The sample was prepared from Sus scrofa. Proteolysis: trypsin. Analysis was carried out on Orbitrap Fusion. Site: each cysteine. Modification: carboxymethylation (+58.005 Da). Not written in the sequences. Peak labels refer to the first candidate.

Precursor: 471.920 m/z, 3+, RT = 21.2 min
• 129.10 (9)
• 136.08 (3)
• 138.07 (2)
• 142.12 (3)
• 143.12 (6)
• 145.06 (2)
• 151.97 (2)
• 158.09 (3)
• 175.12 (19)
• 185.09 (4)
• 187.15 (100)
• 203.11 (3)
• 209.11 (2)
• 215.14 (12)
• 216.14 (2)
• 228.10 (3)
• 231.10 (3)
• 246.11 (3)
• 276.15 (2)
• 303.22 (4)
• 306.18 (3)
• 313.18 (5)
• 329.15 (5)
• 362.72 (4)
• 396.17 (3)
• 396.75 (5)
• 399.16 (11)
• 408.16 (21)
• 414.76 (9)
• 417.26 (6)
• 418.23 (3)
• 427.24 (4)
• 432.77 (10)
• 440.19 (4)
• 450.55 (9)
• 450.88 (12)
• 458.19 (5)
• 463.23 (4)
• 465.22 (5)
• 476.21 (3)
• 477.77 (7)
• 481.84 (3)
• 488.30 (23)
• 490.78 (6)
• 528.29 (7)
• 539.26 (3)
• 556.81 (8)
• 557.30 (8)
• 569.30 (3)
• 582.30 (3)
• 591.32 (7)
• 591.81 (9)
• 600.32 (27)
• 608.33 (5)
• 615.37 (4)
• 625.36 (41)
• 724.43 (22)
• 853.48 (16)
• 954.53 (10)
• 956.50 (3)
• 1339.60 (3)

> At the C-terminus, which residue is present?
Arginine, symbol R.

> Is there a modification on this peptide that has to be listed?
No reportable modification.

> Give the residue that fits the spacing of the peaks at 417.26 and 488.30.
The gap comes to 71.04. The residue that fits is alanine (A), residue mass 71.04.

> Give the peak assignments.
175.12 = y1, 303.22 = y2, 417.26 = y3, 488.30 = y4, 625.36 = y5, 313.18 = y5 2+, 724.43 = y6, 362.72 = y6 2+, 853.48 = y7, 427.24 = y7 2+, 954.53 = y8, 477.77 = y8 2+, 528.29 = y9 2+, 556.81 = y10 2+, 600.32 = y11 2+, 215.14 = b2, 158.09 = y1-NH3, 608.33 = y5-NH3, 418.23 = y7-H2O 2+, 591.32 = y11-H2O 2+, 591.81 = y11-NH3 2+, 187.15 = a2, 145.06 = internal-SG, 185.09 = internal-TT-H2O, 203.11 = internal-TT, 209.11 = internal-HA, 228.10 = internal-SGT-H2O, 231.10 = internal-TE, 246.11 = internal-SGT

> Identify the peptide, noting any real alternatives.
TLSGTTEVHANKR
Confidence in the match: 99%

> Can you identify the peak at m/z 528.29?
m/z 528.29, ion y9 2+, the last 9 residues (TTEVHANKR), charge 2+.

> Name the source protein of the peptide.
Collagen alpha-3(VI) chain (COL6A3, A0A8D0XST9), residues 625 to 637; it is shared, with other genes numbering 38.

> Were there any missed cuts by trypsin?
1, namely after K12.